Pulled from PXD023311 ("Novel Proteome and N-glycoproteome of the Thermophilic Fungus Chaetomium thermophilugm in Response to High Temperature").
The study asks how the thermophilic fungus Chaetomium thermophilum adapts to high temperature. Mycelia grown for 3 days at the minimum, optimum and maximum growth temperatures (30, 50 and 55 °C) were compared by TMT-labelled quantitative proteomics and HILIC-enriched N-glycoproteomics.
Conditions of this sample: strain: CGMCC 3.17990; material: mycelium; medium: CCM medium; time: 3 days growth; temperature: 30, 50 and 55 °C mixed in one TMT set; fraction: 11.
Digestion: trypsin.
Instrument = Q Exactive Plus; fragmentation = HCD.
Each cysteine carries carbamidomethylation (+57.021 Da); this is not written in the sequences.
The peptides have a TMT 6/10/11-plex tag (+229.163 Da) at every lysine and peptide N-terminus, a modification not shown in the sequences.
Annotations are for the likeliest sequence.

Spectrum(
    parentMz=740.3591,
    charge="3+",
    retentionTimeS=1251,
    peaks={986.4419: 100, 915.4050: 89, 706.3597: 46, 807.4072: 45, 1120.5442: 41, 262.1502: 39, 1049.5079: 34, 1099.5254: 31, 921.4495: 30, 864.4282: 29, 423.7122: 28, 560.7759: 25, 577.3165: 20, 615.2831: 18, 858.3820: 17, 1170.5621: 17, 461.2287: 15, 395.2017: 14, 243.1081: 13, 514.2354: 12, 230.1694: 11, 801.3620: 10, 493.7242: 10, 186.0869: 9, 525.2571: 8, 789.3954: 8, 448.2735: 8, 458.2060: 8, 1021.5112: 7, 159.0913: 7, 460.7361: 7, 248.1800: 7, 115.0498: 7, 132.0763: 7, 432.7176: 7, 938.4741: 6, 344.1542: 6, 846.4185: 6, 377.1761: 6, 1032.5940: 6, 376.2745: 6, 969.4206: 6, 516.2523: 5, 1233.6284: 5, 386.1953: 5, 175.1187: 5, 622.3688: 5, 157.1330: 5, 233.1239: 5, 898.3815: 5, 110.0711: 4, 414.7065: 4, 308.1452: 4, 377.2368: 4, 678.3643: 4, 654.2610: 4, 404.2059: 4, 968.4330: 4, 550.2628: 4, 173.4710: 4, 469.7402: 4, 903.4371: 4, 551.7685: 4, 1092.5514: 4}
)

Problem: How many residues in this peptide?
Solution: Its length is 19 residues.

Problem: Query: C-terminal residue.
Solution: Arginine, i.e. R.

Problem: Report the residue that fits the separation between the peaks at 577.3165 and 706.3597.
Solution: The spacing comes out at 129.0432. That corresponds to glutamate (E), residue mass 129.0426.

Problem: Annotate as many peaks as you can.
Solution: {"175.1187": "y1+", "262.1502": "y2+", "377.1761": "y3+", "514.2354": "y4+", "615.2831": "y5+", "308.1452": "y5++", "801.3620": "y6+", "858.3820": "y7+", "915.4050": "y8+", "458.2060": "y8++", "986.4419": "y9+", "493.7242": "y9++", "1099.5254": "y10+", "550.2628": "y10++", "1170.5621": "y11+", "377.2368": "b1+", "448.2735": "b2+", "577.3165": "b3+", "706.3597": "b4+", "807.4072": "b5+", "864.4282": "b6+", "921.4495": "b7+", "1049.5079": "b8+", "1120.5442": "b9+", "1233.6284": "b10+", "898.3815": "y8-NH3+", "968.4330": "y9-H2O+", "969.4206": "y9-NH3+", "789.3954": "b5-H2O+", "846.4185": "b6-H2O+", "903.4371": "b7-H2O+", "678.3643": "a4+", "1021.5112": "a8+", "1092.5514": "a9+", "115.0498": "GG internal", "186.0869": "GQ internal", "243.1081": "GGQ internal", "344.1542": "TGGQ internal", "110.0711": "H immonium", "159.0913": "W immonium", "230.1694": "intact tag"}

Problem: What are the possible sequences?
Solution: FAEETGGQALAGGWTHDSR, probability 0.99

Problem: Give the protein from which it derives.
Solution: NADH dehydrogenase [ubiquinone] flavoprotein 1, mitochondrial (CTHT_0040970, G0SA46, Chaetomium thermophilum), residues 479 to 497.